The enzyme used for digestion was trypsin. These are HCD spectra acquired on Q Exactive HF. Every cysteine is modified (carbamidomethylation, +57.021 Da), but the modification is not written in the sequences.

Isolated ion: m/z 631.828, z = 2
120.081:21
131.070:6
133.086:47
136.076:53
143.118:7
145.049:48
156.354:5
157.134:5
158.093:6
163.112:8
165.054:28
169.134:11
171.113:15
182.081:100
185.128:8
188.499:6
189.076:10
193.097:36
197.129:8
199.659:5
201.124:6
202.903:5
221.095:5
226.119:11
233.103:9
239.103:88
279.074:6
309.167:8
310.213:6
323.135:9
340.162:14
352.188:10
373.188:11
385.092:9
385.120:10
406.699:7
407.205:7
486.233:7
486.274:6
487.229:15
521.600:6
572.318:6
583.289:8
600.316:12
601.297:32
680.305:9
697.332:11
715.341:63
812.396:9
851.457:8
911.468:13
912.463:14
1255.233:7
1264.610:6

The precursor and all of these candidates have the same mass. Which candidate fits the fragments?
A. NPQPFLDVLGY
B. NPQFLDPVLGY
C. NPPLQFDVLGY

B

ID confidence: 99%
Assignments:
* 182.08 = y1
* 239.10 = y2
* 715.34 = b6
* 136.08 = immonium Y
* 601.30 = int PQFLD
* 120.08 = immonium F
* 171.11 = int LG
* 487.23 = b4
* 340.16 = b3
* 912.46 = b8 isotope
* 911.47 = b8
* 600.32 = b5
* 697.33 = b6-H2O
* 169.13 = int PV-CO
* 373.19 = int PQF
* 226.12 = int PQ
* 352.19 = y3
* 323.14 = b3-NH3
* 812.40 = b7
* 197.13 = int PV
* 583.29 = b5-NH3
* 143.12 = int LG-CO
* 572.32 = a5
* 486.27 = int PQFL
* 310.21 = int PVL
* 221.10 = y2-H2O